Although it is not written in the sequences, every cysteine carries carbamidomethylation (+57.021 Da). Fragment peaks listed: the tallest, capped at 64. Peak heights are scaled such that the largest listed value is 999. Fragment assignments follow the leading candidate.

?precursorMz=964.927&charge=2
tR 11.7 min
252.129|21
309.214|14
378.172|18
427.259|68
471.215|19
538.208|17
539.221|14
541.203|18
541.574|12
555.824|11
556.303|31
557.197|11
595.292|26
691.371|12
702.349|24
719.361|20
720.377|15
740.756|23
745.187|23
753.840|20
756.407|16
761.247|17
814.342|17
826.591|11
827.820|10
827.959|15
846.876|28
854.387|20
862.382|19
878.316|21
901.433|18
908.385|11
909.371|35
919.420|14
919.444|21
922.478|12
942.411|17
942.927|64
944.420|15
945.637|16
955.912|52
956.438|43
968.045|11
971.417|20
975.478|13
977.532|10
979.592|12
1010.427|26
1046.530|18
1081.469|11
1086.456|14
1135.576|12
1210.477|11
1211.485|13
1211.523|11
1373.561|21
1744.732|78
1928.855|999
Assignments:
538.208	y4
909.371	y7 +LEE
1010.427	y8 +T
1081.469	y9 +A
1373.561	y11 +YE
1744.732	y13 +K[Glutaryl]E
908.385	y14 2+ +A
427.259	b3 +LAK[Glutaryl]
556.303	b4 +E
719.361	b5 +Y
919.444	b7 +EA
901.433	b7-H2O
955.912	prec-H2O 2+
956.438	prec-NH3 2+
1928.855	prec
Top candidate: LAK[Glutaryl]EYEATLEECCAK, probability 90%
Modifications: glutarylation on K3; Chemical formula: C81H129N19O31S2; Calculated mass: 1927.8543 Da; Intensity explained: 66%; Cleavages seen: 9 of 14; Source protein: Albumin (ALB, P02769); Precursor neutral mass: 1927.839 Da

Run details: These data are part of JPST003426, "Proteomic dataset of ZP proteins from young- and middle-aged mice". The sample is from Mus musculus. Conditions of this sample: material: zona pellucida from MII oocytes. For digestion, trypsin was used.